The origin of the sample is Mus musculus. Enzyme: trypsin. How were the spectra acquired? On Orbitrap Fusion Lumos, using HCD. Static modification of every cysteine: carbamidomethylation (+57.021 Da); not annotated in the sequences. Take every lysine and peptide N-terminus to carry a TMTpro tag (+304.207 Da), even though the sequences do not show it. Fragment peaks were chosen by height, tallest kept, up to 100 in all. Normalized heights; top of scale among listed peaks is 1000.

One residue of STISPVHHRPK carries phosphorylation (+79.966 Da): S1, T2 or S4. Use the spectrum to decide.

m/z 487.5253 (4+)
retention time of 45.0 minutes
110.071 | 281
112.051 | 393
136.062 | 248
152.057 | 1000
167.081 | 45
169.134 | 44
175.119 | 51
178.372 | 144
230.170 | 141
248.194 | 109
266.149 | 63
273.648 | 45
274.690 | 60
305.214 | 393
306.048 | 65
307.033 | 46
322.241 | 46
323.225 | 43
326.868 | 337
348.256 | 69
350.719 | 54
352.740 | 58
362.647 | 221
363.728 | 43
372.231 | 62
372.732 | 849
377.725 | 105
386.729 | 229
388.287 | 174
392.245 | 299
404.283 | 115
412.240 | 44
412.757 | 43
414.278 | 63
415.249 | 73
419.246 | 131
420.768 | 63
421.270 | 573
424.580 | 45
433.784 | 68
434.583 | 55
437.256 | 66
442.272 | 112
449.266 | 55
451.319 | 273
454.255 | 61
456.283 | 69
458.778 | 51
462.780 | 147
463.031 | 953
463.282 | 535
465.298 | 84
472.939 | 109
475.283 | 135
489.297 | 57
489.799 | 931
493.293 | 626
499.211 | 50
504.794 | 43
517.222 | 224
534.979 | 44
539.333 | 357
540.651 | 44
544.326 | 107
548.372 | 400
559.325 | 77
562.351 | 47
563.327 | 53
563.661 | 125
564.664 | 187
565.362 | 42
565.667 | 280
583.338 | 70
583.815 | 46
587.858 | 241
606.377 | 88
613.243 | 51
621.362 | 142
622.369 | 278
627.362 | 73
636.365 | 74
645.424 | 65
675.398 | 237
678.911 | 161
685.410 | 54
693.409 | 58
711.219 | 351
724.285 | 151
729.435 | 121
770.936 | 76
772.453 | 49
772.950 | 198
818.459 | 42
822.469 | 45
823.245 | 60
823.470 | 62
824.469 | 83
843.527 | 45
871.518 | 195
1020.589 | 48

There is a fit between b2 at 493.293 and b3 at 606.377 and S4, and none between b2 at 493.293 and b3 at 606.377 and T2. S4 accounts for b2 at 493.293 and b3 at 606.377, which S1 cannot do. The peptide is STIS(ph)PVHHRPK; the site is S4.

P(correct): 0.99
Ions assigned:
- imm(H), 110.07
- y2^2, 274.69
- intact tag, 305.21
- y5^3, 326.87
- y3^2, 352.74
- b1, 392.25
- y4-NH3^2, 412.76
- y4^2, 421.27
- y1, 451.32
- prec-H3PO4^4, 463.03
- prec-H3PO4^4+i, 463.28
- a2, 465.30
- b2-H2O, 475.28
- y5^2, 489.80
- b2, 493.29
- b7-H3PO4^2, 504.79
- y6^2, 539.33
- y2, 548.37
- y7^2, 587.86
- b3, 606.38
- y8-H3PO4^2, 622.37
- b4-H3PO4, 675.40
- y9-H3PO4^2, 678.91
- y10-H3PO4^2, 729.44
- b5-H3PO4, 772.45
- b6-H3PO4, 871.52